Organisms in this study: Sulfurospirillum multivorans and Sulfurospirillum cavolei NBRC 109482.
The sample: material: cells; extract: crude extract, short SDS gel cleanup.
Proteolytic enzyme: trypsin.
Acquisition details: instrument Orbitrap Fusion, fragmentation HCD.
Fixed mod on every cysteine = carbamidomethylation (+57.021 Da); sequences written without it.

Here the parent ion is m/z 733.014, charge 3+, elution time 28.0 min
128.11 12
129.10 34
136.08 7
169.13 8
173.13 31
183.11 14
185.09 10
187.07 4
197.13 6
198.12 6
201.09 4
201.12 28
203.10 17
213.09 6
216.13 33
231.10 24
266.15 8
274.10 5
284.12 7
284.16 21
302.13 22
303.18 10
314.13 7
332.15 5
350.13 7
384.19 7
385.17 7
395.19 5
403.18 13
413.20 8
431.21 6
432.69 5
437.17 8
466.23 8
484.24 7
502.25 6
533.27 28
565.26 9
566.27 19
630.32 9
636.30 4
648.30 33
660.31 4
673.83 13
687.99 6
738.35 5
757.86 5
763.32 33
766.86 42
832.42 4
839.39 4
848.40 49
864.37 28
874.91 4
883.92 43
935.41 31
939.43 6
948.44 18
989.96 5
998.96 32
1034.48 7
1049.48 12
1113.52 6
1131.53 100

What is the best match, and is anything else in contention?
VTTEAYGESKPVATN[+0.9840]DTEAGR [very strong, 99%]

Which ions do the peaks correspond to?
mz,ion
1131.53,y11
848.40,y16++
883.92,y17++
766.86,y15++
763.32,y7
216.13,int SK
648.30,y6
998.96,y19++
935.41,y9
173.13,a2
533.27,y5
864.37,y8
201.12,b2
231.10,int TE
302.13,int TEA
284.16,b3-H2O
566.27,y11++
948.44,y18++
203.10,int TT
183.11,b2-H2O
673.83,y13++
403.18,int TTEA
1049.48,y20++
303.18,y3
185.09,int TT-H2O
630.32,y12++
437.17,int YGES
413.20,b4-H2O
169.13,int PV-CO
284.12,int TEA-H2O
1034.48,y10
484.24,b5-H2O
314.13,int TTE-H2O
136.08,immonium Y
350.13,int YGE
198.12,int SK-H2O
502.25,b5
1113.52,y11-H2O
197.13,int PV
213.09,int TE-H2O
431.21,b4
274.10,int GES
738.35,y14++
432.69,y8++
757.86,y15-H2O++
332.15,int TTE
989.96,y19-H2O++
839.39,y16-H2O++
201.09,int EA
187.07,int GE

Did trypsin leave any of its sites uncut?
There are none.